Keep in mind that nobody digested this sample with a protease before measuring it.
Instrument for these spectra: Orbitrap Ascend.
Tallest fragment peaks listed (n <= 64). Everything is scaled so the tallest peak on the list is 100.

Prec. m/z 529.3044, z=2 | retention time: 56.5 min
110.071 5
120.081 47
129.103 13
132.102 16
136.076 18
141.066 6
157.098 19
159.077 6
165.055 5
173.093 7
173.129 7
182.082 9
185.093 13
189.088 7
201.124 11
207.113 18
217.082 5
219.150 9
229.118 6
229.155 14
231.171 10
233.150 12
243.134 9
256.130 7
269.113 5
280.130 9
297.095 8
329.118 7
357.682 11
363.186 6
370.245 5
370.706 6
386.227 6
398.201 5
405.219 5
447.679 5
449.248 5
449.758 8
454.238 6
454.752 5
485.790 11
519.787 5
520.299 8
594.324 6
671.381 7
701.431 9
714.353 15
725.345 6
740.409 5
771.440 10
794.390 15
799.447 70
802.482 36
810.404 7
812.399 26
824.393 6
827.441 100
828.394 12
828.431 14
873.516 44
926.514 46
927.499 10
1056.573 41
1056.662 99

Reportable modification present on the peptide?
No modifications to list.

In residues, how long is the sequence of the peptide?
Its length is 10 residues.

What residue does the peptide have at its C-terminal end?
Leucine or isoleucine, written L/I.

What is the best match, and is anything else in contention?
- SPATSRNLVL (99%)

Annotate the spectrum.
132.102 -> y(1) | 157.098 -> a(2) | 185.093 -> b(2) | 231.171 -> y(2) | 256.130 -> b(3) | 357.682 -> b(7)^2 | 405.219 -> b(8)-H2O^2 | 454.752 -> b(9)-H2O^2 | 485.790 -> y(9)^2 | 520.299 -> parent-H2O^2 | 701.431 -> y(6) | 714.353 -> b(7) | 799.447 -> a(8) | 802.482 -> y(7) | 810.404 -> b(8)-NH3 | 827.441 -> b(8) | 873.516 -> y(8) | 926.514 -> b(9)

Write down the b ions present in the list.
b2, b3, b7, b8 and b9.

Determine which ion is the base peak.
It is b(8) at m/z 827.441: the first 8 residues (SPATSRNL), charge 1+.